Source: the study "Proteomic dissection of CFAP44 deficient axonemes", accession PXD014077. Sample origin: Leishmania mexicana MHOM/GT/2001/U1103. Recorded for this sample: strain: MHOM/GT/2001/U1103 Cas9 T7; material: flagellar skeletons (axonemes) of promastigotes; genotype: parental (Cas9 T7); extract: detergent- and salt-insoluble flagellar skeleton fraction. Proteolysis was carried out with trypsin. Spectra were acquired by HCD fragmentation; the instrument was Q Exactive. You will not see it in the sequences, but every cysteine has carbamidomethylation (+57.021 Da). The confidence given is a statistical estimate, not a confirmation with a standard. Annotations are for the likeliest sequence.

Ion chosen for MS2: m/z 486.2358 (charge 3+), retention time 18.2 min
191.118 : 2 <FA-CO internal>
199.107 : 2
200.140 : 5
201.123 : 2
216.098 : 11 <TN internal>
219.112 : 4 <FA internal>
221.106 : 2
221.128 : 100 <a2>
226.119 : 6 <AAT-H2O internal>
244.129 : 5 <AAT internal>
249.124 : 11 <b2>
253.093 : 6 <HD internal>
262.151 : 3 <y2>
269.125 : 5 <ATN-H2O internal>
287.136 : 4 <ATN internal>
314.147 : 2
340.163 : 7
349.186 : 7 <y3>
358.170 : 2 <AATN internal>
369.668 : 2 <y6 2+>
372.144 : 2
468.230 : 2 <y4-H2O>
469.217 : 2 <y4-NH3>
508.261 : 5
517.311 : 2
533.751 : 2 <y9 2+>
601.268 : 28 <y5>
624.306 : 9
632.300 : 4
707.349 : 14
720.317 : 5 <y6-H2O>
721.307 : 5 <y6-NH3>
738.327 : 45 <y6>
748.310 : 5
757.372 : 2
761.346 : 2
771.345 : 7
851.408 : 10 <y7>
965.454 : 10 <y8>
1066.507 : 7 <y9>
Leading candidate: TFAATNIHDHSSR 99%
Molecular formula: C61H93N21O21
Error: +0.1 ppm
Intensity explained: 80%
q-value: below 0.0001
Residues whose order the peaks leave open: T1-F2, D9-H10, S12-R13